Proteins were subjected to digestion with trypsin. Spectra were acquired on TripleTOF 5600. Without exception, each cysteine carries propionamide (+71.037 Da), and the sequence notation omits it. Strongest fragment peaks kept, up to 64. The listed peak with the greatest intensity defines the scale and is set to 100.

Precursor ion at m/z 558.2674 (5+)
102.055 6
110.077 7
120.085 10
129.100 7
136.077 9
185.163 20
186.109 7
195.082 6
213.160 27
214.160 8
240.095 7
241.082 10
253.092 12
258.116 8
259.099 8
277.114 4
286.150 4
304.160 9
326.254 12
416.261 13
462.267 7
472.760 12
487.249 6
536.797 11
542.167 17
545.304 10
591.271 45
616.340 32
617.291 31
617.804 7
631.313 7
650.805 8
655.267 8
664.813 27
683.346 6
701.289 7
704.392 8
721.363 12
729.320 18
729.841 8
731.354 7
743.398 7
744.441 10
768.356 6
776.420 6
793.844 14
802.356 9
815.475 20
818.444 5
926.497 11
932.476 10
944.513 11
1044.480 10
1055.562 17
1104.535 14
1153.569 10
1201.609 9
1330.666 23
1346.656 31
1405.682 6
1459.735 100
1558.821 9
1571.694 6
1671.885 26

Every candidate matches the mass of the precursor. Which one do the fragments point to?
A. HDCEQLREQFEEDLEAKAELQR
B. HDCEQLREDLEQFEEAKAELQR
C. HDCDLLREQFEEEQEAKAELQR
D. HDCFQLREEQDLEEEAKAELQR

Chosen: C (HDCDLLREQFEEEQEAKAELQR).

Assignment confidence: 0.99
Labelled peaks: {"416.261": "y3", "545.304": "y4", "616.340": "y5", "744.441": "y6", "815.475": "y7", "944.513": "y8", "472.760": "y8++", "536.797": "y9++", "1201.609": "y10", "1330.666": "y11", "253.092": "b2", "542.167": "b4", "591.271": "b9++", "664.813": "b10++", "729.320": "b11++", "793.844": "b12++", "286.150": "y2-NH3", "926.497": "y8-H2O", "1055.562": "y9-NH3", "721.363": "y12-H2O++", "102.055": "Imm-E"}